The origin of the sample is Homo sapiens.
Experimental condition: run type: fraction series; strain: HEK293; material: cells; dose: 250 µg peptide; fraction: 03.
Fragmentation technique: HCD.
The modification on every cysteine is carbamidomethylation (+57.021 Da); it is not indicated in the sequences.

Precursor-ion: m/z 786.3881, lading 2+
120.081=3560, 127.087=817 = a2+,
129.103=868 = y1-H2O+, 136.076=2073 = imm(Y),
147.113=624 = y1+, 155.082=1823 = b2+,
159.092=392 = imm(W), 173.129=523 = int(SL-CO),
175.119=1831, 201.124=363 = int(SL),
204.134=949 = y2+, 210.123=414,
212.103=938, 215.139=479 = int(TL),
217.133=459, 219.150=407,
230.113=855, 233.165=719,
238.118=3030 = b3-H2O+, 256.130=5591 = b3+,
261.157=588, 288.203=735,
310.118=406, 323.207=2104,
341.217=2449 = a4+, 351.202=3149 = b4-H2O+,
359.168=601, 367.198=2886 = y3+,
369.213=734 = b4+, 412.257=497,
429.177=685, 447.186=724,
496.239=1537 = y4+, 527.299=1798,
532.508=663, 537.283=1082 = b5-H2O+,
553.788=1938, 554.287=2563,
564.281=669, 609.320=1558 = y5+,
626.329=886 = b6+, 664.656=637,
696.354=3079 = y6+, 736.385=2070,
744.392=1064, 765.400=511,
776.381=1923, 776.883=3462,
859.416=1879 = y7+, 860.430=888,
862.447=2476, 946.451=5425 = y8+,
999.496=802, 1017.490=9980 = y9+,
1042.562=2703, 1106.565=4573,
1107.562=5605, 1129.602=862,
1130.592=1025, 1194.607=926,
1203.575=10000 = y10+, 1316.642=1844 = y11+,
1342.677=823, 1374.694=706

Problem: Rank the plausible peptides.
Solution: GPTLWASYSLEYGK (confident)

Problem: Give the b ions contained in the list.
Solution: b2, b3, b4 and b6.

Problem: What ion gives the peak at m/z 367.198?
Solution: The annotation at m/z 367.198 is y3+, which stands for the last 3 residues (YGK), charge 1+.